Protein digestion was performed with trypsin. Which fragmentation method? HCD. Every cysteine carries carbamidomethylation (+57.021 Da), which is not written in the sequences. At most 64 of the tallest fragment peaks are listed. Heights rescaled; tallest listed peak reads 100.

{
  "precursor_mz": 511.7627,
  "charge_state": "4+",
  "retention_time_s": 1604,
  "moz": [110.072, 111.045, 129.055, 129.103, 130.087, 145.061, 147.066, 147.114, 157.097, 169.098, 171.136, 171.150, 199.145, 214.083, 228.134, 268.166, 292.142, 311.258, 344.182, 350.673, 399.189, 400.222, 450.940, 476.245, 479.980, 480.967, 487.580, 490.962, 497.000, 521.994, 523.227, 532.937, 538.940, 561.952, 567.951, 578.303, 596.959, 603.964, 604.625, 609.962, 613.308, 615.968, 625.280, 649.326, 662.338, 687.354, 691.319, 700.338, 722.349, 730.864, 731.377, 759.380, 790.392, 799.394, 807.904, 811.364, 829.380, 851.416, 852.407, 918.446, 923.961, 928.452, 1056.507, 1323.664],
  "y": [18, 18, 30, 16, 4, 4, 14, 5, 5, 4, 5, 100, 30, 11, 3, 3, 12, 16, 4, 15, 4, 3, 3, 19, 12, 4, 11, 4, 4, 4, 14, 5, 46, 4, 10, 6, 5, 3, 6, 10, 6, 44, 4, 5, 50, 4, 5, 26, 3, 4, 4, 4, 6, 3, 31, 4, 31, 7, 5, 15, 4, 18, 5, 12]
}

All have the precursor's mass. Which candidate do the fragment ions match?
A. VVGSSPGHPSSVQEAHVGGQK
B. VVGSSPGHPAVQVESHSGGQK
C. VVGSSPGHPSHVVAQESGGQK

B: VVGSSPGHPAVQVESHSGGQK.

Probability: 99%
Annotation: H immonium at 110.072, y1-H2O at 129.103, y1-NH3 at 130.087, int GS at 145.061, y1 at 147.114, int VG at 157.097, int PA at 169.098, a2 at 171.150, b2 at 199.145, int VQ at 228.134, int PAV at 268.166, int PGH at 292.142, y7++ at 350.673, y5 at 476.245, y14+++ at 487.580, y16+++ at 538.940, y17+++ at 567.951, y18+++ at 596.959, y6 at 613.308, y19+++ at 615.968, y13++ at 662.338, y7 at 700.338, y14-NH3++ at 722.349, y14++ at 730.864, y15++ at 759.380, y16-NH3++ at 799.394, y16++ at 807.904, y8-H2O at 811.364, y8 at 829.380, y17++ at 851.416, y9 at 928.452, y10 at 1056.507, y13 at 1323.664